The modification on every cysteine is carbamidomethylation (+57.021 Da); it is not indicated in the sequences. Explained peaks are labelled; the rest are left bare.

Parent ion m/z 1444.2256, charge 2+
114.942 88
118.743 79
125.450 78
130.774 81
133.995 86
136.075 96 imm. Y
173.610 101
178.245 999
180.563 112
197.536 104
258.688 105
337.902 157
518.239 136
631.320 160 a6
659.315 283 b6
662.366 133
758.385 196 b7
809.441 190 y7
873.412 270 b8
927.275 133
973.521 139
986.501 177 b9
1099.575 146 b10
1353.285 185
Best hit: ASYSHLVDILDEMQISYIATYVIDK
Estimated probability: 90%
Alternatives: none
PTMs: none
Molecular formula: C131H203N29O42S
Precursor error: +0.2 ppm
Matched intensity: 36%
Bonds covered: 6 of 24
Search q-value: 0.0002
Measured neutral mass: 2886.437 Da
Order not fixed by the main ion series: A1-L6, D11-I18, A19-K25

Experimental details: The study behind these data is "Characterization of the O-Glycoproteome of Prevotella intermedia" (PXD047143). The sample derives from Prevotella intermedia ATCC 25611 = DSM 20706. Sample details: strain: ATCC 25611. The proteins were cleaved with trypsin. Note that the instrument was Orbitrap Fusion Lumos.